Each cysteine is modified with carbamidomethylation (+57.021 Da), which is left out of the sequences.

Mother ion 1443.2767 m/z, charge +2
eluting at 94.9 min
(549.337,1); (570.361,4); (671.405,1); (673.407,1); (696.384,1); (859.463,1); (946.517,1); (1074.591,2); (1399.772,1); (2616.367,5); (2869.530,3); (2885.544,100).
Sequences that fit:
1. GLVPTVEYTINVIALTQEGESTPVVQK | 0.60
Precursor neutral mass: 2884.539 Da
Identified fragments: 549.34 (b6-18), 570.36 (y5), 671.41 (y6), 696.38 (b7), 859.46 (b8), 1399.77 (b13), 2616.37 (y24), 2885.54 (precursor)

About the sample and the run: The sample was digested using trypsin. The experiment used timsTOF Pro as its mass spectrometer.